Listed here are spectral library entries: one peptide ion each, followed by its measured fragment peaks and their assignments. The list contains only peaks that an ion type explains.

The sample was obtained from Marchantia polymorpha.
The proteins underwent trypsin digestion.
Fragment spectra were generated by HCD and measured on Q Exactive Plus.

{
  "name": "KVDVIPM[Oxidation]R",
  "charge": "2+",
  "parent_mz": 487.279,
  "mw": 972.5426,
  "peaks": [[101.108, 131, "a1"], [112.087, 26, "R-17 immonium"], [175.119, 172, "y1"], [200.176, 67, "a2"], [210.160, 98, "b2-18"], [211.144, 93, "b2-17"], [228.170, 160, "b2"], [314.171, 29, "internal VDV"], [325.186, 40, "b3-18"], [326.170, 56, "b3-17"], [343.197, 134, "b3"], [355.208, 175, "y3-64"], [402.179, 92, "y3-17"], [414.271, 70, "a4"], [419.206, 298, "y3"], [425.240, 43, "b4-17"], [442.265, 51, "b4"], [455.278, 764, "p-64^2+"], [468.293, 153, "y4-64"], [478.764, 168, "p-17^2+"], [527.355, 63, "a5"], [532.289, 177, "y4"], [555.349, 79, "b5"], [567.360, 289, "y5-64"], [631.359, 248, "y5"], [682.387, 999, "y6-64"], [746.386, 827, "y6"], [781.455, 583, "y7-64"], [845.454, 403, "y7"]]
}
Match probability: 99%

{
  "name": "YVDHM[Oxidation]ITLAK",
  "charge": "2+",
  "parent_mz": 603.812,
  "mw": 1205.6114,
  "peaks": [[110.072, 268, "H immonium"], [129.102, 696, "y1-18"], [130.086, 359, "y1-17"], [136.075, 999, "Y immonium"], [147.112, 728, "y1"], [200.139, 82, "y2-18"], [201.123, 89, "y2-17"], [215.138, 161, "internal IT"], [218.149, 449, "y2"], [235.143, 895, "a2"], [245.131, 274, "b2-18"], [263.137, 138, "b2"], [331.234, 96, "y3"], [383.233, 127, "y7-64^2+"], [415.232, 221, "y7^2+"], [432.283, 105, "y4"], [440.748, 176, "y8-64^2+"], [472.745, 215, "y8^2+"], [515.224, 81, "b4"], [522.278, 196, "y9^2+"], [571.814, 841, "p-64^2+"], [662.256, 116, "b5"], [692.395, 117, "y6"], [765.457, 87, "y7-64"], [829.451, 97, "y7"], [858.371, 102, "b7-18"], [880.487, 228, "y8-64"], [944.486, 366, "y8"], [1060.494, 86, "b9"]]
}
Match probability: 99%

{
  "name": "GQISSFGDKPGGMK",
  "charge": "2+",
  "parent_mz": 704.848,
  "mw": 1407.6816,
  "peaks": [[129.102, 172, "y1-18"], [130.086, 44, "y1-17"], [147.113, 89, "y1"], [158.091, 38, "a2"], [169.060, 236, "b2-17"], [186.087, 999, "b2"], [201.123, 78, "internal IS"], [244.129, 35, "internal DK"], [299.170, 164, "b3"], [386.204, 52, "b4"], [489.249, 334, "y5"], [512.250, 98, "y10^2+"], [555.765, 135, "y11^2+"], [612.309, 224, "y12^2+"], [617.342, 150, "y6"], [631.789, 32, "b13^2+"], [789.393, 258, "y8"], [936.466, 214, "y9"], [1023.493, 273, "y10"], [1092.501, 55, "y11-18"], [1110.521, 519, "y11"], [1223.604, 190, "y12"]]
}
Match probability: 99%

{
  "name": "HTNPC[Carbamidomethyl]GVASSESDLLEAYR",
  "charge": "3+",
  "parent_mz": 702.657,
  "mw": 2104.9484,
  "peaks": [[102.055, 197, "E immonium"], [110.071, 134, "H immonium"], [159.076, 82, "internal AS"], [175.118, 347, "y1"], [199.071, 141, "internal SE-18"], [199.180, 516, "internal LL-28"], [215.138, 342, "internal LE-28"], [217.081, 197, "internal SE"], [227.174, 394, "internal LL"], [229.117, 81, "internal DL"], [239.113, 99, "b2"], [243.133, 414, "internal LE"], [334.133, 222, "b6^2+"], [338.181, 274, "y2"], [342.201, 101, "internal DLL"], [353.155, 244, "b3"], [383.667, 410, "b7^2+"], [409.218, 540, "y3"], [419.187, 262, "b8^2+"], [538.260, 951, "y4"], [610.237, 215, "b5"], [651.344, 999, "y5"], [667.259, 764, "b6"], [738.332, 110, "a7"], [748.316, 150, "b7-18"], [764.426, 511, "y6"], [766.326, 919, "b7"], [837.367, 592, "b8"], [879.455, 445, "y7"], [906.387, 138, "b9-18"], [924.394, 220, "b9"], [966.485, 923, "y8"], [993.419, 131, "b10-18"], [1077.517, 76, "y9-18"], [1095.525, 287, "y9"], [1182.558, 251, "y10"], [1269.589, 361, "y11"], [1340.629, 221, "y12"], [1342.533, 256, "b13"]]
}
Match probability: 99%